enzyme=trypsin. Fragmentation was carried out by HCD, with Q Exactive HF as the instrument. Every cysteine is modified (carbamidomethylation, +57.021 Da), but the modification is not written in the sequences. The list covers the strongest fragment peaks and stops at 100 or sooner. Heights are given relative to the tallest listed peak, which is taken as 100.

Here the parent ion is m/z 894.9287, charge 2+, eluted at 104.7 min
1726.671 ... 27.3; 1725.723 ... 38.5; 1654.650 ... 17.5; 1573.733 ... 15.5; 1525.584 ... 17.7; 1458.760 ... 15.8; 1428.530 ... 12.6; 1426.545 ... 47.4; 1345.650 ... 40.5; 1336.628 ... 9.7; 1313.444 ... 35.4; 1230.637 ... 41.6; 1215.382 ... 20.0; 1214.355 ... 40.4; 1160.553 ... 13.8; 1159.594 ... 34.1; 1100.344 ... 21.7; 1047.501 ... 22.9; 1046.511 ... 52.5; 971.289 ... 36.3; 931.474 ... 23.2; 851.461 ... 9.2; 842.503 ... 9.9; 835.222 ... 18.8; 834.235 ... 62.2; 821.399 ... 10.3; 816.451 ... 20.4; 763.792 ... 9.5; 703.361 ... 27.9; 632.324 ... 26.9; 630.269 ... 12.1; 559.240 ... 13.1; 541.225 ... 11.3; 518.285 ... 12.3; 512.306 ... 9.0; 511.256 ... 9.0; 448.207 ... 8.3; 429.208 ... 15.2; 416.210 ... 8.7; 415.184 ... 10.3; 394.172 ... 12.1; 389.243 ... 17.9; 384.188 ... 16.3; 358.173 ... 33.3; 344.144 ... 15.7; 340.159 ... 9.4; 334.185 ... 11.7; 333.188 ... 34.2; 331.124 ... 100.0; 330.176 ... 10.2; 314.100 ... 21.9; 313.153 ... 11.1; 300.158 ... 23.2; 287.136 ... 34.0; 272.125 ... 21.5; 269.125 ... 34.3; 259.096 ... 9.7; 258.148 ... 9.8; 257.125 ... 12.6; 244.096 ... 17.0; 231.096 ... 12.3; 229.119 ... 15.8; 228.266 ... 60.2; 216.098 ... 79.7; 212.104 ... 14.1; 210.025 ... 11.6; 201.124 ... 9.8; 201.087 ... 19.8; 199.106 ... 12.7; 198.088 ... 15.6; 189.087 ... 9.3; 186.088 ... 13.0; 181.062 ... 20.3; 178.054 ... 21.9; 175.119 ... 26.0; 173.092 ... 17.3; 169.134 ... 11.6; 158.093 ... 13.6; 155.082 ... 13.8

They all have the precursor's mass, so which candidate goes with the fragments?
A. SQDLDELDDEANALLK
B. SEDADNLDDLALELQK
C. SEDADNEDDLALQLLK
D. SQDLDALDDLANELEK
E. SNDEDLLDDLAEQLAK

D, peptide SQDLDALDDLANELEK. The number of matched b and y ions is 7 for A, 0 for B, 0 for C, 16 for D and 0 for E.

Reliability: very strong
Annotation: b2-H2O 198.088; b2 216.098; y2-H2O 258.148; int(LDA) 300.158; b3-NH3 314.100; b3 331.124; int(DLD) 344.144; y3 389.243; int(DLDA) 415.184; y4 518.285; b5-H2O 541.225; b5 559.240; b6 630.269; y5 632.324; y6 703.361; y7 816.451; y8 931.474; y9 1046.511; y10 1159.594; y11 1230.637; y12 1345.650; y13 1458.760; y14 1573.733